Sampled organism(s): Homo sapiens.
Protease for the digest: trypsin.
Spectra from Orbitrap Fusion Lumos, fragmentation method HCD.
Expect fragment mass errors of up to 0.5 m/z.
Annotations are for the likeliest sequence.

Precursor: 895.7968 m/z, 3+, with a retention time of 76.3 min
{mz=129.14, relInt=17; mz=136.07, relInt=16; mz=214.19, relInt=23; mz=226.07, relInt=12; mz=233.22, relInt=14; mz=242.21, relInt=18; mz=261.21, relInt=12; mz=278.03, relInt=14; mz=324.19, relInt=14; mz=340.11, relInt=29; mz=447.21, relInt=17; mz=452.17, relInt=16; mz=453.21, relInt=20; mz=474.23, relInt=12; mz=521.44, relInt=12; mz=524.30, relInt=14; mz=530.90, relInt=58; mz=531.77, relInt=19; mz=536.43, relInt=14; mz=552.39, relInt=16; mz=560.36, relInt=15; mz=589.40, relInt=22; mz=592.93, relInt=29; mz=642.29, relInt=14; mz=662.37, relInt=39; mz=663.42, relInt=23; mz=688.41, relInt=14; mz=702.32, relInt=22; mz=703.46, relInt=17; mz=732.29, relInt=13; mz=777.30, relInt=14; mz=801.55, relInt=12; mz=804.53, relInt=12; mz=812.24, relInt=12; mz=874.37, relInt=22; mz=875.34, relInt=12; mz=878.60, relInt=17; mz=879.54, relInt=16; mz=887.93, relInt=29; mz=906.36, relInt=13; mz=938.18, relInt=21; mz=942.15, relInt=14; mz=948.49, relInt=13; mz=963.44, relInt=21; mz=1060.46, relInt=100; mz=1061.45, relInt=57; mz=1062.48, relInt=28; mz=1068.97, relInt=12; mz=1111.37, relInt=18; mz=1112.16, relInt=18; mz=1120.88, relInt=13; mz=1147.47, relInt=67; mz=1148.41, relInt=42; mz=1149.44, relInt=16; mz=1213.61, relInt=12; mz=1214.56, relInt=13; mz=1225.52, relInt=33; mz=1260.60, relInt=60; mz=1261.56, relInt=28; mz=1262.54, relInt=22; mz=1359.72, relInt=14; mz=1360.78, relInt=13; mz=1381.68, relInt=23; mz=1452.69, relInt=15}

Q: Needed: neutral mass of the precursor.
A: (m/z − 1.00728) × 3 = 2684.369 Da.

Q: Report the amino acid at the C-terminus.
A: R (arginine).

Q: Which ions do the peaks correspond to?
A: 1060.46: y(10); 1147.47: y(11); 1260.60: y(12); 530.90: y(10)(2+); 1061.45: y(10) M+1; 1148.41: y(11) M+1; 662.37: y(6); 1261.56: y(12) M+1; 589.40: b(5); 702.32: b(6); 874.37: b(8); 963.44: y(9); 136.07: Imm-Y; 777.30: y(7); 1359.72: y(13); 942.15: y(18)(2+); 278.03: y(2); 1360.78: y(13) M+1; 1214.56: y(22)-H2O(2+); 906.36: y(8); 804.53: b(15)-H2O(2+); 1213.61: b(11); 875.34: b(8) M+1

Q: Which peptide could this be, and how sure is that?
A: AAPYWITAPQNLVLSPGEDGTLICR
Confidence in the match: confident

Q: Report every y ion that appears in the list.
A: y2, y6, y7, y8, y9, y10, y11, y12, y13 and y18.

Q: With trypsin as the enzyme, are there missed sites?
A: There are none.

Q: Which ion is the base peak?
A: m/z 1060.46 represents y(10), namely the last 10 residues (PGEDGTLICR), charge 1+.

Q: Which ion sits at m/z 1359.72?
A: The signal at m/z 1359.72 corresponds to y(13), namely the last 13 residues (VLSPGEDGTLICR), charge 1+.